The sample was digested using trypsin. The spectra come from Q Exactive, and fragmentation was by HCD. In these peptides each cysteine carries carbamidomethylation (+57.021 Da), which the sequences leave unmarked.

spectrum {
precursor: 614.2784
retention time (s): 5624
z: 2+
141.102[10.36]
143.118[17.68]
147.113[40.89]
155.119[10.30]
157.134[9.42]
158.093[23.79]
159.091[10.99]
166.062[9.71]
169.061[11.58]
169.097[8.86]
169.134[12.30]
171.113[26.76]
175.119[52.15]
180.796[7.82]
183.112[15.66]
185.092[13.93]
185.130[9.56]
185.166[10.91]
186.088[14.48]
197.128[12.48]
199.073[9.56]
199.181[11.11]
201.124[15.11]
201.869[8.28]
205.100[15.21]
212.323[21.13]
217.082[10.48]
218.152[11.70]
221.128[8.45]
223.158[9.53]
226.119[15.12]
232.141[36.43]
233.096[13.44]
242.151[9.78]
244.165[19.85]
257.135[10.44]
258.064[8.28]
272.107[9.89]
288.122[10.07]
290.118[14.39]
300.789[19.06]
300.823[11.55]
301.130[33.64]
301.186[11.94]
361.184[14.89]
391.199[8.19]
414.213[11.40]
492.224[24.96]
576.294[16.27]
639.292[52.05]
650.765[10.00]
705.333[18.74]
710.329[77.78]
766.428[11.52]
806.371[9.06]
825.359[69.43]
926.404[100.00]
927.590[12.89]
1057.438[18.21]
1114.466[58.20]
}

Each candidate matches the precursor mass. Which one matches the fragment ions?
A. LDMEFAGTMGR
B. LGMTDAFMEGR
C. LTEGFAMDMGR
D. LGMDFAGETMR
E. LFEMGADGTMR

Option B, LGMTDAFMEGR. Matched b and y ions per candidate: 3 for A, 11 for B, 3 for C, 5 for D and 2 for E.

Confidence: very strong, 99%
Peaks accounted for: 926.404 [y8]; 710.329 [y6]; 825.359 [y7]; 1114.466 [y10]; 175.119 [y1]; 639.292 [y5]; 232.141 [y2]; 171.113 [b2]; 492.224 [y4]; 158.093 [y1-17]; 1057.438 [y9]; 143.118 [a2]; 205.100 [internal MT-28]; 361.184 [y3]; 290.118 [internal GMT]; 233.096 [internal MT]; 217.082 [internal TD]; 272.107 [internal GMT-18]; 199.073 [internal TD-18]